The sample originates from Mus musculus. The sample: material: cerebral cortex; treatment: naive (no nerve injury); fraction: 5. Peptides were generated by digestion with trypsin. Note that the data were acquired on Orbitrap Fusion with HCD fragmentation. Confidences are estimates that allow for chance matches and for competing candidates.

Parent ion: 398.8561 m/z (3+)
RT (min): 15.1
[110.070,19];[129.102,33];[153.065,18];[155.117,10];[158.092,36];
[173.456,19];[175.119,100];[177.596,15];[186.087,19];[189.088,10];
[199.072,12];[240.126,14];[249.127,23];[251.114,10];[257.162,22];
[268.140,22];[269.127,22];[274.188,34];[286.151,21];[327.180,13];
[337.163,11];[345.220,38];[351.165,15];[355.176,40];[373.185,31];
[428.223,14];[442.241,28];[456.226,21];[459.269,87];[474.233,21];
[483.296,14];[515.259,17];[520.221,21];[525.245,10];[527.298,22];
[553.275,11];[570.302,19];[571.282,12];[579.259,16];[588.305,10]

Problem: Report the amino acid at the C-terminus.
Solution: R, arginine.

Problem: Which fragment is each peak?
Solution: 158.09 is y_1-17, 175.12 is y_1, 186.09 is NA internal, 257.16 is y_2-17, 268.14 is b_2-18, 269.13 is b_2-17, 274.19 is y_2, 286.15 is b_2, 345.22 is y_3, 355.18 is b_3-18, 373.19 is b_3, 442.24 is y_4-17, 459.27 is y_4, 520.22 is b_4, 570.30 is y_5-18, 571.28 is y_5-17, 588.31 is y_5

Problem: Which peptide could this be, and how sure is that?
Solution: ERSM(+15.99)SENAVR (prob. 0.99)

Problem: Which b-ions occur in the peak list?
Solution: b2, b3 and b4.